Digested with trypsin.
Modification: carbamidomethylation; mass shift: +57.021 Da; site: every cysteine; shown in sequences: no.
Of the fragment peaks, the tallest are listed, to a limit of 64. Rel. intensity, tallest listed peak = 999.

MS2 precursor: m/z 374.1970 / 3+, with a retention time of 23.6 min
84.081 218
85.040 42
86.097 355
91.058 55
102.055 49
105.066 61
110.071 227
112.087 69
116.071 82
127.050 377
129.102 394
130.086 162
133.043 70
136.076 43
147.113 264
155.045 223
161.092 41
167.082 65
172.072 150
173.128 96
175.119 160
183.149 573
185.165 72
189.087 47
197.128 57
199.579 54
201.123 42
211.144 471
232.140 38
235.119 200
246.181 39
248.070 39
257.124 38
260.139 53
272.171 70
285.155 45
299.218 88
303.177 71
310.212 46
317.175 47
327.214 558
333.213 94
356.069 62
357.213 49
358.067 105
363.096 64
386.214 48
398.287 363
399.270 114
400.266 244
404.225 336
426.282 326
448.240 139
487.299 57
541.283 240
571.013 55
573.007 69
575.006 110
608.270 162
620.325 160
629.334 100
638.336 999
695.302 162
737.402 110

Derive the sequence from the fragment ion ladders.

The 3+ precursor at m/z 374.1970 corresponds to a neutral mass of 1119.569 Da.

y ions in order from the C-terminus, measured from water plus a proton (19.018):
y1 147.113: +128.095 = K
y2 246.181: +99.068 = V
y3 333.213: +87.032 = S
y4 448.240: +115.027 = D
y5 608.270: +160.030 = C(+57.02)
y6 695.302: +87.032 = S
Step from the last y ion to MH+: 425.27 = an open gap

b ladder from the N-terminus, baseline proton = 1.007:
b 327.214: +326.207 = an open gap
b 426.282: +99.068 = V

That gives [326.207]VSCDSVK; these steps do not settle the rest.

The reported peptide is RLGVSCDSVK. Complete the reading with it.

- RLG: calculated 326.207, observed 326.207
The whole peptide comes to 1119.571 Da, against 1119.569 measured.

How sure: very strong, 99%
Assigned peaks: {"147.113": "y1", "246.181": "y2", "333.213": "y3", "448.240": "y4", "608.270": "y5", "695.302": "y6", "327.214": "b3", "426.282": "b4", "129.102": "y1-H2O", "130.086": "y1-NH3", "299.218": "a3", "398.287": "a4", "357.213": "internal LGVS", "363.096": "internal SCD", "84.081": "K-NH3 immonium", "86.097": "L/I immonium", "112.087": "R-NH3 immonium", "133.043": "C(cam) immonium"}